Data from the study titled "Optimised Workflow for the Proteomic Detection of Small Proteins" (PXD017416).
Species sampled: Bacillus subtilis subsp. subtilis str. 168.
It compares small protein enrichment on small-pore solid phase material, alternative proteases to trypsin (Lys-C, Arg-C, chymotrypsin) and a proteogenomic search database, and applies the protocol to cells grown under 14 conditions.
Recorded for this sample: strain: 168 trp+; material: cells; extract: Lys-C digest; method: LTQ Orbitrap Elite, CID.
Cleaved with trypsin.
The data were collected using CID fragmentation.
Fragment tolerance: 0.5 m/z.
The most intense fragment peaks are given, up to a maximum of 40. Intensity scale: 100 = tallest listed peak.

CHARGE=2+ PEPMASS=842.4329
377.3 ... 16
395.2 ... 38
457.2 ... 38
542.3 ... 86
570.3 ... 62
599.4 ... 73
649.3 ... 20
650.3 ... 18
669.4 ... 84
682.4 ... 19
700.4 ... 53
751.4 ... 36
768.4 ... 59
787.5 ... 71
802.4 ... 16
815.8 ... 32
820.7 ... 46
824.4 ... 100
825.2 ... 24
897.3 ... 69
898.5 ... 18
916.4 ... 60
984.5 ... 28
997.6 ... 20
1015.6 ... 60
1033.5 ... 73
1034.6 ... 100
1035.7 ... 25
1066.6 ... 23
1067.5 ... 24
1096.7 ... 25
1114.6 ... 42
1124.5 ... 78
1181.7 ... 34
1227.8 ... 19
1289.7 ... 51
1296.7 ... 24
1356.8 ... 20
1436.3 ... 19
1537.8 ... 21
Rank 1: (carb)-QGVEIVVESTGFFTK
Estimated confidence: fairly confident
Other contenders: nothing close
Modifications: carbamylation on the N-terminus
Formula: C76H118N18O25
Matched intensity: 66%
Bonds covered: 11 of 14
Source protein: Glyceraldehyde-3-phosphate dehydrogenase 1 (gapA, P09124)
Protein positions: 88-102
Species: Bacillus subtilis
Precursor neutral mass: 1682.851 Da
Order not shown by the fragments: Q1-V3, F13-T14
Assigned peaks: y4 (542.3) | b6 (669.4) | b11-H2O (1124.5) | y5 (599.4) | y7 (787.5) | b8 (897.3) | b5 (570.3) | y9 (1015.6) | y8 (916.4) | b7 (768.4) | y6 (700.4) | b12 (1289.7) | y10 (1114.6) | b4 (457.2) | y3 (395.2) | b7-NH3 (751.4) | b9 (984.5) | b10-H2O (1067.5) | b14 (1537.8) | y9-H2O (997.6) | y12 (1356.8) | y11 (1227.8) | y6-H2O (682.4) | b8 iso1 (898.5) | y3-H2O (377.3)